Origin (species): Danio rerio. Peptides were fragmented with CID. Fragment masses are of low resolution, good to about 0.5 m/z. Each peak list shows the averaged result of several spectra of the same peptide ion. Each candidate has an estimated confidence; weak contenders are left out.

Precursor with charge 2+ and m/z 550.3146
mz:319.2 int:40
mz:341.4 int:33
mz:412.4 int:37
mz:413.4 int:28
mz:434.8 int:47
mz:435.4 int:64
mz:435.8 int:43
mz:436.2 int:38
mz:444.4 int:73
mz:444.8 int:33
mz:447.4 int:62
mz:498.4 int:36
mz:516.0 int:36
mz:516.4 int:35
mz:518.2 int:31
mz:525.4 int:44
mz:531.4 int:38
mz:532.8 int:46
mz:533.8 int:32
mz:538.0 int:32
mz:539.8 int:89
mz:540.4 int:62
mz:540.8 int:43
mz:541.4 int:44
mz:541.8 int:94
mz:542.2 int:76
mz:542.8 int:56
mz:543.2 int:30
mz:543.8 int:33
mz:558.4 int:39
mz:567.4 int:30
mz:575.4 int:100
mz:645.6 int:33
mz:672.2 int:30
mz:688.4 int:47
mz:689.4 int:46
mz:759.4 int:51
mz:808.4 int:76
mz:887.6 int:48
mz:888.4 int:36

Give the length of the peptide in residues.
10 residues.

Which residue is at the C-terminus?
Residue: arginine (R).

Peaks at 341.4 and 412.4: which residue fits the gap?
It works out to 71.0, which fits alanine (A) (residue mass 71.0).

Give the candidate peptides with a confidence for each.
LVQAIQQSGR
Reliability: 0.99

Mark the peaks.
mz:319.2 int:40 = y3
mz:341.4 int:33 = b3
mz:412.4 int:37 = b4
mz:413.4 int:28 = ?
mz:434.8 int:47 = ?
mz:435.4 int:64 = ?
mz:435.8 int:43 = ?
mz:436.2 int:38 = ?
mz:444.4 int:73 = y8(2+)
mz:444.8 int:33 = ?
mz:447.4 int:62 = y4
mz:498.4 int:36 = ?
mz:516.0 int:36 = ?
mz:516.4 int:35 = ?
mz:518.2 int:31 = ?
mz:525.4 int:44 = b5
mz:531.4 int:38 = ?
mz:532.8 int:46 = ?
mz:533.8 int:32 = ?
mz:538.0 int:32 = ?
mz:539.8 int:89 = ?
mz:540.4 int:62 = ?
mz:540.8 int:43 = ?
mz:541.4 int:44 = ?
mz:541.8 int:94 = prec-H2O(2+)
mz:542.2 int:76 = ?
mz:542.8 int:56 = ?
mz:543.2 int:30 = ?
mz:543.8 int:33 = ?
mz:558.4 int:39 = ?
mz:567.4 int:30 = ?
mz:575.4 int:100 = y5
mz:645.6 int:33 = ?
mz:672.2 int:30 = ?
mz:688.4 int:47 = y6
mz:689.4 int:46 = ?
mz:759.4 int:51 = y7
mz:808.4 int:76 = ?
mz:887.6 int:48 = y8
mz:888.4 int:36 = ?

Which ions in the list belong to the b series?
b3, b4 and b5.

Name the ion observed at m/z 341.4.
The ion observed at m/z 341.4 is b3. It represents the first 3 residues (LVQ), charge 1+.

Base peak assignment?
For m/z 575.4, the assignment is y5: the last 5 residues (QQSGR), charge 1+.

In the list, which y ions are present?
y3, y4, y5, y6, y7 and y8.